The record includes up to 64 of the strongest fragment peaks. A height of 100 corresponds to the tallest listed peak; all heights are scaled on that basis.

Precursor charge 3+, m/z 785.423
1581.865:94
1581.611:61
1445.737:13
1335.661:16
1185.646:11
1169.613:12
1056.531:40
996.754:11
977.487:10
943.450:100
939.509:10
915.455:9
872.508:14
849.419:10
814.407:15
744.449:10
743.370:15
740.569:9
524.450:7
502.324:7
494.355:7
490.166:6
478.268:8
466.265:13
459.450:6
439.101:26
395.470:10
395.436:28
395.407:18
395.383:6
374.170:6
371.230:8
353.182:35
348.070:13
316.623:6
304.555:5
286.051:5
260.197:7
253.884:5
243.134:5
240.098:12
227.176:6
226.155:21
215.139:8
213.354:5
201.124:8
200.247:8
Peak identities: 260.197 = y2, 371.230 = y3-H2O, 502.324 = y4, 743.370 = b7, 744.449 = y6, 814.407 = b8, 872.508 = y7, 915.455 = a9, 943.450 = b9, 1056.531 = b10, 1169.613 = b11, 1185.646 = y10
Best match: SERDALAAELLNAQQELLELK
Chance of being right: 90%
Modified residues: none
Formula: C101H172N28O36
Calculated monoisotopic mass: 2353.2489 Da
Share of listed intensity explained: 32%
Backbone bonds with an ion: 9 of 20
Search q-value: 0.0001

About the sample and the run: The biological source of the sample is Schistosoma mansoni. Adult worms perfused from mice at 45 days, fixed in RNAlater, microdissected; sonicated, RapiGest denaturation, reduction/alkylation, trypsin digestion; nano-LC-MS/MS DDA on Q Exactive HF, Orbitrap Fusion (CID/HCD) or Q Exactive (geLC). Sample details: material: esophageal fragment; time: adult, 45 days after mouse infection. The sample was digested using trypsin.